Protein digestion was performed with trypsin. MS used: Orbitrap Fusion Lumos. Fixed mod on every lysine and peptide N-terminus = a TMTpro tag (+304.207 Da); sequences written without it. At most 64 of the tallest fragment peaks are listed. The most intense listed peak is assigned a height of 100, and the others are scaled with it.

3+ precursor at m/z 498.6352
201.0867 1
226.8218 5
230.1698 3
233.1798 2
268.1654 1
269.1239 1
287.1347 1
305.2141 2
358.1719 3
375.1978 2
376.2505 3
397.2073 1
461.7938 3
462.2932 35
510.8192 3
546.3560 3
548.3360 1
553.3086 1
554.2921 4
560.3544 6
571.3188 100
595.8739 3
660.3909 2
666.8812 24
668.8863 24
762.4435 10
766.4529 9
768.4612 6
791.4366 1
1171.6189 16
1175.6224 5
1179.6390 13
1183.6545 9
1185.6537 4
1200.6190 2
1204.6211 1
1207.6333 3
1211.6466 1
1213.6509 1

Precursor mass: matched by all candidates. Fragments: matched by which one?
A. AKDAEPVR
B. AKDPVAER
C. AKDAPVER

B (AKDPVAER).

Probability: 0.99
Fragment assignments: 571.3188 y5; 462.2932 b3²⁺; 560.3544 b5²⁺; 554.2921 y5-NH3; 595.8739 b6²⁺; 358.1719 y3-NH3; 376.2505 b1; 510.8192 b4²⁺; 660.3909 b7²⁺; 305.2141 whole tag; 375.1978 y3; 268.1654 PVA internal; 397.2073 PVAE internal; 201.0867 AE internal; 553.3086 y5-H2O; 287.1347 y2-NH3; 548.3360 KD internal